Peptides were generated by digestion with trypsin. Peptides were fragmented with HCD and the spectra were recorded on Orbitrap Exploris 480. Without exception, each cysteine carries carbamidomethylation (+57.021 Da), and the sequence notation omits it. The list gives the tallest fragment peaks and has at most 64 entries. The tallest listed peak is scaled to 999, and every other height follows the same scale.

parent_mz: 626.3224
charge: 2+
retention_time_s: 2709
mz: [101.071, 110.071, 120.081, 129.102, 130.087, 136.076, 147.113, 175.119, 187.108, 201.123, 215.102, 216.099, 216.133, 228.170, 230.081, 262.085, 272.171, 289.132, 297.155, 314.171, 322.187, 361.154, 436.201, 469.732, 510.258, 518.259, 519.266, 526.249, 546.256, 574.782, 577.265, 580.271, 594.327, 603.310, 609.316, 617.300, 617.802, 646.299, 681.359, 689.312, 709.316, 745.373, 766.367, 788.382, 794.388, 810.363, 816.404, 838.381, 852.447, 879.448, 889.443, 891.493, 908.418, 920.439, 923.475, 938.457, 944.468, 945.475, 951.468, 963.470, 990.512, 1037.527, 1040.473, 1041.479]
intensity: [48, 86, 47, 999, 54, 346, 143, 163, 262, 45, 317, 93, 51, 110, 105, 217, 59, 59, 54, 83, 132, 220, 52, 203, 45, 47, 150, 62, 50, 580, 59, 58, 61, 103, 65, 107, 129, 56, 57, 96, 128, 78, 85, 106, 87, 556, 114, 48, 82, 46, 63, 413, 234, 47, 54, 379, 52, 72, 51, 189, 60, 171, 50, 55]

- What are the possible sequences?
  M[+15.9949]NVPISGKDFK [0.98]

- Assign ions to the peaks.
  * 147.113 = y1 +K
* 594.327 = y5
* 681.359 = y6 +S
* 891.493 = y8 +PI
* 262.085 = b2 +M[+15.9949]N
* 361.154 = b3 +V
* 129.102 = y1-H2O
* 130.087 = y1-NH3
* 297.155 = b3-CH4SO
* 120.081 = immonium F
Likely interfering peptide: DVVKTEEEFR/2 at m/z 626.31, with y1 175.119, b2 215.102, b3 314.171, y2 322.187, y4 580.271, y5 709.316, y6 810.363, y7 938.457, y8 1037.527